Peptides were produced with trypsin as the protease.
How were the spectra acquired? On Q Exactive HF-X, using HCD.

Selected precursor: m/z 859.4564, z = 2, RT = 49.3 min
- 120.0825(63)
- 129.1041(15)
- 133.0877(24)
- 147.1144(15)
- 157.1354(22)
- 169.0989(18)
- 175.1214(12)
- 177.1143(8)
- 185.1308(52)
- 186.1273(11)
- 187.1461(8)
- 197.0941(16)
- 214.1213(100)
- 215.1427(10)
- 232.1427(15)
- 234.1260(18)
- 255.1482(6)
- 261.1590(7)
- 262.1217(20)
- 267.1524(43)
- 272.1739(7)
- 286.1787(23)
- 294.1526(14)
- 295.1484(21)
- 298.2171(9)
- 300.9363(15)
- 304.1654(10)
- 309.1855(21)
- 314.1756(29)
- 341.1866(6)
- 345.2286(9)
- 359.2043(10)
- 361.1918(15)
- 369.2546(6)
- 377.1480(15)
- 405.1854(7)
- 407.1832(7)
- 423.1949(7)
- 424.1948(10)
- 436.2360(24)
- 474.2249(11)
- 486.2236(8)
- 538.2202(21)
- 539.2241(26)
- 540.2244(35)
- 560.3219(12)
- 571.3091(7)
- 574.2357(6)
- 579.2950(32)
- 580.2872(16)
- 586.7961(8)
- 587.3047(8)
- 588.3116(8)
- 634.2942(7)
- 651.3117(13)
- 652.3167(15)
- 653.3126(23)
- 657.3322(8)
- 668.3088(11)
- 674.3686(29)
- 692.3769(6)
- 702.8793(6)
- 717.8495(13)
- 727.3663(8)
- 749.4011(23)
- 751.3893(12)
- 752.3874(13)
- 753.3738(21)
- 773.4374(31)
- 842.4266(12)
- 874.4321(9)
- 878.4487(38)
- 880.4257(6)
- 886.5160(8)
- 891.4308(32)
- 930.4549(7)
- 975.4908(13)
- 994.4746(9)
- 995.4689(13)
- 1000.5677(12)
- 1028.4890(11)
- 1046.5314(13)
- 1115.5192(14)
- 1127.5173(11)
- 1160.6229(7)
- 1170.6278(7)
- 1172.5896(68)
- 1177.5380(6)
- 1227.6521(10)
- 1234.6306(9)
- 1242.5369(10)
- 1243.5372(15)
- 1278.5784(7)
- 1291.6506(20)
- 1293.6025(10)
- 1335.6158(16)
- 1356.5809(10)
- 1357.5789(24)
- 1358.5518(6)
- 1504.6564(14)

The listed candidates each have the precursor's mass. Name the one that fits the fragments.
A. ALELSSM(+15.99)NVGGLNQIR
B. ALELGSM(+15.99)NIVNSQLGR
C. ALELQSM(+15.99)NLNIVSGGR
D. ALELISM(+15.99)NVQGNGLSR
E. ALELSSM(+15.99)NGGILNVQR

Best fit: B

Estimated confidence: 99%
Assignments: 175.1214 = y1, 232.1427 = y2, 345.2286 = y3, 560.3219 = y5, 674.3686 = y6, 773.4374 = y7, 886.5160 = y8, 1000.5677 = y9, 1234.6306 = y11, 1291.6506 = y12, 702.8793 = y13^2, 185.1308 = b2, 314.1756 = b3, 571.3091 = b6, 657.3322 = y6-17, 1227.6521 = y12-64, 157.1354 = a2, 286.1787 = a3